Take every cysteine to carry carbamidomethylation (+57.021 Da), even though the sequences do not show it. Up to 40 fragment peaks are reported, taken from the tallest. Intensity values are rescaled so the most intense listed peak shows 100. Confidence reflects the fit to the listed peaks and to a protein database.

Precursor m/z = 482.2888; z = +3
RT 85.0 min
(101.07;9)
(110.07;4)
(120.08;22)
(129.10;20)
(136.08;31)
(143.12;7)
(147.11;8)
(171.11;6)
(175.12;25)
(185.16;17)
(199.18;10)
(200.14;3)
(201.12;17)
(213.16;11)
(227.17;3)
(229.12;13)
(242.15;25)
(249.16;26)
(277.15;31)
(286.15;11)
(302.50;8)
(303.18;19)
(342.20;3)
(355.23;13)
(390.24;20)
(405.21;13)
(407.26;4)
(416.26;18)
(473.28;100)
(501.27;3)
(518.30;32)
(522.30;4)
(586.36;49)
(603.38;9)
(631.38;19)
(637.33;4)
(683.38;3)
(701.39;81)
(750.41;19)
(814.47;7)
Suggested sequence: LYLQLIDLGLQR
Match probability: 99%
Mods: none | Formula: C67H113N17O18 | Calculated monoisotopic mass: 1443.8449 Da | Explained intensity: 81% | Cleavages seen: 10 of 11 | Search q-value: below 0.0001 | Residues the ladder does not order: L1-Y2
Peak labels:
(101.07;9) "Q immonium"
(110.07;4) "?"
(120.08;22) "?"
(129.10;20) "?"
(136.08;31) "Y immonium"
(143.12;7) "internal-LG-CO"
(147.11;8) "?"
(171.11;6) "internal-LG"
(175.12;25) "y1"
(185.16;17) "?"
(199.18;10) "internal-LI-CO"
(200.14;3) "?"
(201.12;17) "internal-ID-CO"
(213.16;11) "?"
(227.17;3) "internal-LI"
(229.12;13) "internal-ID"
(242.15;25) "internal-LQ"
(249.16;26) "a2"
(277.15;31) "b2"
(286.15;11) "y2-NH3"
(302.50;8) "?"
(303.18;19) "y2"
(342.20;3) "internal-LID"
(355.23;13) "internal-LQL"
(390.24;20) "b3"
(405.21;13) "internal-YLQ"
(407.26;4) "?"
(416.26;18) "y3"
(473.28;100) "y4"
(501.27;3) "b4-NH3"
(518.30;32) "b4"
(522.30;4) "?"
(586.36;49) "y5"
(603.38;9) "?"
(631.38;19) "b5"
(637.33;4) "?"
(683.38;3) "y6-H2O"
(701.39;81) "y6"
(750.41;19) "?"
(814.47;7) "?"

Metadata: The sample derives from Nasonia vitripennis. The proteins underwent trypsin digestion. The data come from Q Exactive HF.